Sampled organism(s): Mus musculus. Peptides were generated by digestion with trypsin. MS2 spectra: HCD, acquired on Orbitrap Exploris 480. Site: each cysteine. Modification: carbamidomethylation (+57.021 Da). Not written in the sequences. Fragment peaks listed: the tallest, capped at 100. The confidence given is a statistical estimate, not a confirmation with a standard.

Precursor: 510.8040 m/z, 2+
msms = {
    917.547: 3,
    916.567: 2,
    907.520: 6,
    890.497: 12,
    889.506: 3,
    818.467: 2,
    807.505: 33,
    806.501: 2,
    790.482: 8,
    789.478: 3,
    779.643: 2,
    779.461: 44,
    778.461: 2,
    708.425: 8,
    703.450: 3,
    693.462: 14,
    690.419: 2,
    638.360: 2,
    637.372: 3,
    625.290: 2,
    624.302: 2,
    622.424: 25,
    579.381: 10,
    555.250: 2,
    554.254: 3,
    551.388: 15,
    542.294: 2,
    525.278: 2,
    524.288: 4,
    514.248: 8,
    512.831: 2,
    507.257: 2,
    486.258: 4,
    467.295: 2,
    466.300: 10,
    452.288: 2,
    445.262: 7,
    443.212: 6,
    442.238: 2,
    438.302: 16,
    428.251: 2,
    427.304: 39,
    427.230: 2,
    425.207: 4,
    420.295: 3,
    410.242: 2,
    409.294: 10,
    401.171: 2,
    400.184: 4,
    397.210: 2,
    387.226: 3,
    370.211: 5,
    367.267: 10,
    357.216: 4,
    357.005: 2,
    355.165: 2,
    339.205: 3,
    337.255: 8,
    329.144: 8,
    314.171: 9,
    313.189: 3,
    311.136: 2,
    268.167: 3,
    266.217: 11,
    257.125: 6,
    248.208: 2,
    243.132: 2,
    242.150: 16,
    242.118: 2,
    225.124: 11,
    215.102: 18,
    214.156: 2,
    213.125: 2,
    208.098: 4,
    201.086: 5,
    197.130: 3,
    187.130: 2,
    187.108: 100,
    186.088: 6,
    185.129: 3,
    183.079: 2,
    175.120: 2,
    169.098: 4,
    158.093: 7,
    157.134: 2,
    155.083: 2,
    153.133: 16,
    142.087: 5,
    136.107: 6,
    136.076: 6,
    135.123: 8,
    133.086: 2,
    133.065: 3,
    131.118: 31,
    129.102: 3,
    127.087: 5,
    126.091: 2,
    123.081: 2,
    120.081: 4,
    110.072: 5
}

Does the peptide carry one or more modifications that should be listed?
Yes. Present: a heavy SILAC label on K9.

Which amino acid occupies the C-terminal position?
K, lysine.

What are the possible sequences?
LQAEIEALK[+6.0201], confident, 99%

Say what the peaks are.
135.123	y1-H2O
136.107	y1-NH3
153.133	y1
214.156	a2
225.124	b2-NH3
242.150	b2
248.208	y2-H2O
266.217	y2
311.136	internal QAE-H2O
313.189	b3
314.171	internal AEI
329.144	internal QAE
337.255	y3
425.207	b4-NH3
443.212	internal AEIE
445.262	y8-H2O 2+
466.300	y4
579.381	y5
690.419	y6-H2O
708.425	y6
779.461	y7
889.506	y8-H2O
890.497	y8-NH3
907.520	y8

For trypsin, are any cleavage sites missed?
None were missed.

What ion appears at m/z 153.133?
The peak at m/z 153.133 is the ion y1, which here means the last residue (K), charge 1+.

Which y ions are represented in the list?
y1, y2, y3, y4, y5, y6, y7 and y8.